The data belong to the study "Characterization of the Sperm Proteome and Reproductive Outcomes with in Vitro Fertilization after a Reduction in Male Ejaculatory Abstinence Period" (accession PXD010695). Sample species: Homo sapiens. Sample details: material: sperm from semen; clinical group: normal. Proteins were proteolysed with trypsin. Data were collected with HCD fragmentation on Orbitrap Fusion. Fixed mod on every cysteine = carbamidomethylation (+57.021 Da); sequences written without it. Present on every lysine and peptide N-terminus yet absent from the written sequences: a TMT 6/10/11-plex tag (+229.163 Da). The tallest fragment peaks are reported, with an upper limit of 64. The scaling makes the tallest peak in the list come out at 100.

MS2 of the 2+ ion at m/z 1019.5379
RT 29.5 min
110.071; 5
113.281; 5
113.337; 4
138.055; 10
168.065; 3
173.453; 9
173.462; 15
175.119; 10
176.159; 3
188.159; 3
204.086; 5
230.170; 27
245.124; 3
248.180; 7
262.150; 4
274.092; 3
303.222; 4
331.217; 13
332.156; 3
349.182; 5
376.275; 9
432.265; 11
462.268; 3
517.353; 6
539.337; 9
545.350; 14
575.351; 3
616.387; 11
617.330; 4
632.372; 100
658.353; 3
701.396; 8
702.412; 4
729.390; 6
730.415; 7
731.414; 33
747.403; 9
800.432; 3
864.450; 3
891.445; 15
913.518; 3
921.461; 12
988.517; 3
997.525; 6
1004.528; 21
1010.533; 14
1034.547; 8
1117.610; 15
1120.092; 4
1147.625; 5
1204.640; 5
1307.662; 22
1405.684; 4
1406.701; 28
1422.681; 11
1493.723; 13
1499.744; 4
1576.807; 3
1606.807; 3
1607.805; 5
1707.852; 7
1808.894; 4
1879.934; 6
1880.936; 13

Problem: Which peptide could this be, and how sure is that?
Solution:
1) TTLADCLISSN(+0.98)GIISSR (confidence 99%)

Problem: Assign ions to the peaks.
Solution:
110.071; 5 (?)
113.281; 5 (?)
113.337; 4 (?)
138.055; 10 (?)
168.065; 3 (?)
173.453; 9 (?)
173.462; 15 (?)
175.119; 10 (y1)
176.159; 3 (?)
188.159; 3 (?)
204.086; 5 (?)
230.170; 27 (intact tag)
245.124; 3 (y2-17)
248.180; 7 (?)
262.150; 4 (y2)
274.092; 3 (?)
303.222; 4 (a1)
331.217; 13 (b1)
332.156; 3 (y3-17)
349.182; 5 (y3)
376.275; 9 (?)
432.265; 11 (b2)
462.268; 3 (y4)
517.353; 6 (a3)
539.337; 9 (?)
545.350; 14 (b3)
575.351; 3 (y5)
616.387; 11 (b4)
617.330; 4 (?)
632.372; 100 (y6)
658.353; 3 (?)
701.396; 8 (?)
702.412; 4 (?)
729.390; 6 (y7-18)
730.415; 7 (?)
731.414; 33 (b5)
747.403; 9 (y7)
800.432; 3 (?)
864.450; 3 (?)
891.445; 15 (b6)
913.518; 3 (?)
921.461; 12 (y9)
988.517; 3 (?)
997.525; 6 (?)
1004.528; 21 (b7)
1010.533; 14 (precursor-18(2+))
1034.547; 8 (y10)
1117.610; 15 (b8)
1120.092; 4 (?)
1147.625; 5 (y11)
1204.640; 5 (b9)
1307.662; 22 (y12)
1405.684; 4 (?)
1406.701; 28 (b11)
1422.681; 11 (y13)
1493.723; 13 (y14)
1499.744; 4 (?)
1576.807; 3 (b13)
1606.807; 3 (y15)
1607.805; 5 (y15 iso1)
1707.852; 7 (y16)
1808.894; 4 (?)
1879.934; 6 (?)
1880.936; 13 (?)

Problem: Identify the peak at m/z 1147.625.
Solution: m/z 1147.625 is labelled y11, which refers to the last 11 residues (LISSNGIISSR), charge 1+.

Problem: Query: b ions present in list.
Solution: b1, b2, b3, b4, b5, b6, b7, b8, b9, b11 and b13.

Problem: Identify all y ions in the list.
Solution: y1, y2, y3, y4, y5, y6, y7, y9, y10, y11, y12, y13, y14, y15 and y16.